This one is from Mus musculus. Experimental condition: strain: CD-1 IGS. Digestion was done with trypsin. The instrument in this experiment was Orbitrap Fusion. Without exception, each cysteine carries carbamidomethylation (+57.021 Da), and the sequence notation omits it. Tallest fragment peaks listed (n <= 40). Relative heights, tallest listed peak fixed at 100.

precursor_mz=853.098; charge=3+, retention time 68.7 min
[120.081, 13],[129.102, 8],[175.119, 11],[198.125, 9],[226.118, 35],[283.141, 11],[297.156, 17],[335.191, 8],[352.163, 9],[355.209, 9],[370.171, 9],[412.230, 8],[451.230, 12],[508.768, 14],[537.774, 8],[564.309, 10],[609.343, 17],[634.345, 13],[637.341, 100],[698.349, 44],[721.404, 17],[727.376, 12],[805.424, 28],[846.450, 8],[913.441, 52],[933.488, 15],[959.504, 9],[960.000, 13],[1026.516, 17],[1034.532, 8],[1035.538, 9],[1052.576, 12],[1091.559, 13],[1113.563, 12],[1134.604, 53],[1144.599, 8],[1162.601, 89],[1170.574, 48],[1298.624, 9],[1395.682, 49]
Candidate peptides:
1) [+27.9949]-RVAGPQPAQTGAPQGSLGEYLFER (85%)
PTMs: formylation on the N-terminus | Molecular formula: C112H173N33O36 | Bonds covered: 17 of 23 | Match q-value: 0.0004 | Precursor neutral mass: 2556.272 Da | Residues the ladder does not order: R1-A3, P5-Q6, P7-A8, G18-E19, F22-E23
Peak assignments:
637.341  b6
1162.601  b12
1134.604  a12
913.441  y7
1395.682  y12
1170.574  y10
698.349  y12^2
226.118  y3^2
805.424  b8
297.156  internal QPA
609.343  a6
1026.516  y8
933.488  b9
508.768  b10-H2O^2
120.081  imm. F
1091.559  b11
1113.563  y9
451.230  y3
727.376  y5
175.119  y1
283.141  internal GPQ
564.309  y4
370.171  internal PQGS
1035.538  b10+i
1298.624  y11
355.209  b3
1034.532  b10
412.230  b4
537.774  b11-NH3^2